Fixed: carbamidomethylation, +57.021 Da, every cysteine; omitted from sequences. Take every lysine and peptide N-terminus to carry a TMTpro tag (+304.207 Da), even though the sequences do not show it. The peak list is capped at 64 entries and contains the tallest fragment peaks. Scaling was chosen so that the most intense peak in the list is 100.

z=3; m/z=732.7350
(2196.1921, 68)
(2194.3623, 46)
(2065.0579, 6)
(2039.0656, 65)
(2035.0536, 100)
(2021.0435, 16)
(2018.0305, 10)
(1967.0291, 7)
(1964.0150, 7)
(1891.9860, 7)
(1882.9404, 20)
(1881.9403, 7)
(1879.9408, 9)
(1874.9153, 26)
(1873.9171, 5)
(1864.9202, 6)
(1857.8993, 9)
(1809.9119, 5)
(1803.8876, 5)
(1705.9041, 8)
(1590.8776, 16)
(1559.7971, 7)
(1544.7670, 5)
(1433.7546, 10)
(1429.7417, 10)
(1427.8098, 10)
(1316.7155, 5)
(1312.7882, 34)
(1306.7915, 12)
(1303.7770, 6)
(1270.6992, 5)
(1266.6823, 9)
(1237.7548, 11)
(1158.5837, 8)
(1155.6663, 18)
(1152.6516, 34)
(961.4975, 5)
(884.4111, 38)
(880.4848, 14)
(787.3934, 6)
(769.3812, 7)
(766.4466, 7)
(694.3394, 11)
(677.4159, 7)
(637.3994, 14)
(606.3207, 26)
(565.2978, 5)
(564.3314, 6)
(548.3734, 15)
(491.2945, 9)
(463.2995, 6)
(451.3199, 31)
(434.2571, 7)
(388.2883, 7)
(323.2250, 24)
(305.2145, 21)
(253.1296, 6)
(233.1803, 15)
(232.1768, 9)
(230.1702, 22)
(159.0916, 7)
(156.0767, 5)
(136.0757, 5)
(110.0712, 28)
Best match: WDYN[Deamidated]KNEWK (confidence 99%)
Modifications: deamidation on N4
Elemental formula: C84[13C]21H153N17[15N]6O27
Precursor mass error: -0.1 ppm
Matched intensity: 33%
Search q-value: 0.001
Precursor neutral mass: 2195.183 Da
Peak identities:
(2196.1921, 68) (precursor)
(2194.3623, 46) (?)
(2065.0579, 6) (?)
(2039.0656, 65) (?)
(2035.0536, 100) (?)
(2021.0435, 16) (?)
(2018.0305, 10) (?)
(1967.0291, 7) (?)
(1964.0150, 7) (?)
(1891.9860, 7) (?)
(1882.9404, 20) (?)
(1881.9403, 7) (?)
(1879.9408, 9) (?)
(1874.9153, 26) (?)
(1873.9171, 5) (?)
(1864.9202, 6) (?)
(1857.8993, 9) (?)
(1809.9119, 5) (?)
(1803.8876, 5) (?)
(1705.9041, 8) (y8)
(1590.8776, 16) (y7)
(1559.7971, 7) (b7)
(1544.7670, 5) (?)
(1433.7546, 10) (?)
(1429.7417, 10) (?)
(1427.8098, 10) (y6)
(1316.7155, 5) (b5)
(1312.7882, 34) (y5)
(1306.7915, 12) (?)
(1303.7770, 6) (?)
(1270.6992, 5) (?)
(1266.6823, 9) (?)
(1237.7548, 11) (?)
(1158.5837, 8) (?)
(1155.6663, 18) (?)
(1152.6516, 34) (?)
(961.4975, 5) (?)
(884.4111, 38) (b4)
(880.4848, 14) (y4)
(787.3934, 6) (?)
(769.3812, 7) (b3)
(766.4466, 7) (y3)
(694.3394, 11) (?)
(677.4159, 7) (?)
(637.3994, 14) (y2)
(606.3207, 26) (b2)
(565.2978, 5) (?)
(564.3314, 6) (?)
(548.3734, 15) (?)
(491.2945, 9) (b1)
(463.2995, 6) (a1)
(451.3199, 31) (y1)
(434.2571, 7) (?)
(388.2883, 7) (?)
(323.2250, 24) (?)
(305.2145, 21) (cleaved tag)
(253.1296, 6) (?)
(233.1803, 15) (?)
(232.1768, 9) (?)
(230.1702, 22) (?)
(159.0916, 7) (imm(W))
(156.0767, 5) (?)
(136.0757, 5) (imm(Y))
(110.0712, 28) (?)

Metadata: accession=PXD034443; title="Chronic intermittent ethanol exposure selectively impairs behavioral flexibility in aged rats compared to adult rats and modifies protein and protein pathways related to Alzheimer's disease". Taxonomy: Rattus norvegicus. Enzyme: trypsin. These spectra were measured on Q Exactive HF.